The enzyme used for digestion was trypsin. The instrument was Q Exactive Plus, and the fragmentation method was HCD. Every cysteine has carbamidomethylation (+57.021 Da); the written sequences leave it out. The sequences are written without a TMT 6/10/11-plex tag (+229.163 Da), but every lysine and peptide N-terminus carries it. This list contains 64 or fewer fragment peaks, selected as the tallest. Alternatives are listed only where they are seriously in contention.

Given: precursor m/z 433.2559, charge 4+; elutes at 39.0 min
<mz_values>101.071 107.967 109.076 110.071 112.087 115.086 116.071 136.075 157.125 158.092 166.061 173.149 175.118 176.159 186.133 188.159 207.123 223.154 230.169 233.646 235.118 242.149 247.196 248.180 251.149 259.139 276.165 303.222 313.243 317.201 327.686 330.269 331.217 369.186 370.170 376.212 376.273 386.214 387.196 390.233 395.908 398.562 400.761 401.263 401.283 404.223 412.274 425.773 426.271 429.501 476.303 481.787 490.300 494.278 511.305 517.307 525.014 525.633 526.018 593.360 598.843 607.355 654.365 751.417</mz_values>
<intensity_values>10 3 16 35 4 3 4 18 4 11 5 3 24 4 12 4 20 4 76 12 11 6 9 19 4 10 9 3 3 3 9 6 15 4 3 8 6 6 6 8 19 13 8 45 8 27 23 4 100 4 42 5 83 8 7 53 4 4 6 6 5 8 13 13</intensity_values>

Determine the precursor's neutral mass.
In daltons, 1728.994, from (m/z − 1.00728) × 4.

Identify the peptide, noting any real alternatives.
TYKQPHLQTR
Certainty: 99%

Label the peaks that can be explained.
426.271 b3 2+, 490.300 b4 2+, 230.169 whole tag, 517.307 y4, 110.071 H immonium, 404.223 y3, 175.118 y1, 207.123 int. PH-CO, 136.075 Y immonium, 331.217 b1, 654.365 y5, 751.417 y6, 235.118 int. PH, 158.092 y1-NH3, 101.071 Q immonium, 259.139 y2-NH3, 276.165 y2, 327.686 y5 2+, 607.355 b6 2+, 376.212 y6 2+, 494.278 b2, 242.149 int. LQ, 387.196 y3-NH3, 386.214 y3-H2O, 598.843 b6-NH3 2+, 481.787 b4-NH3 2+, 223.154 int. HL-CO, 112.087 R-NH3 immonium, 251.149 int. HL, 303.222 a1

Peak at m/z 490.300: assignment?
It is b4 2+ at m/z 490.300: the first 4 residues (TYKQ), charge 2+.

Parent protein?
Nucleolar and spindle-associated protein 1 (Nusap1, Q9ERH4), residues 387 to 396.

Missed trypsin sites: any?
1, namely after K3.